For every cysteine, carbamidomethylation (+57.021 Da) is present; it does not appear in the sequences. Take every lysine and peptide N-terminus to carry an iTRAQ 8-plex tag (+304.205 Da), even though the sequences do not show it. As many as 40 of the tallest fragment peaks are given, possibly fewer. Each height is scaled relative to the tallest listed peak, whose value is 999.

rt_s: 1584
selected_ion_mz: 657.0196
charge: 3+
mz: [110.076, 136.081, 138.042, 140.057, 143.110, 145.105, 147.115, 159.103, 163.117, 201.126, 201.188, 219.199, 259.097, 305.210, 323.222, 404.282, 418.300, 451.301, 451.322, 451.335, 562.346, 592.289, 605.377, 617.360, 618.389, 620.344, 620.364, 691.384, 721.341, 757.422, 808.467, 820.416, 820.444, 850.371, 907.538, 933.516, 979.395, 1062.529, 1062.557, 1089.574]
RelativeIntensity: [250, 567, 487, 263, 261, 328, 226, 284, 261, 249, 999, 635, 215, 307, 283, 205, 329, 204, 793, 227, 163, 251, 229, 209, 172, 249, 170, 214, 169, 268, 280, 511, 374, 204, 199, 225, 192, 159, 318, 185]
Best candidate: ISDAELEVEVEK (prob. 99%)
Modified residues: only the fixed ones; Molecular formula: C72[13C]14H145N19[15N]2O30; Monoisotopic mass: 1968.0877 Da; Precursor error: -25.7 ppm; Bond coverage: 8 of 11; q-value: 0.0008; Precursor neutral mass: 1968.037 Da
Peaks accounted for: 305.210 is tag ion, 418.300 is b1, 451.322 is y1, 562.346 is y2-18, 620.364 is b3, 691.384 is b4, 808.467 is y4, 820.444 is b5, 907.538 is y5, 933.516 is b6, 1062.557 is b7

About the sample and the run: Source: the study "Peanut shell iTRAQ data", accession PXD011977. Sample organism: Arachis hypogaea. Recorded for this sample: run type: fraction series; material: shell; extract: high-pH reversed-phase peptide fraction; itraq channels: mixed treatment conditions. Digestion was done with trypsin. Source instrument: TripleTOF 5600.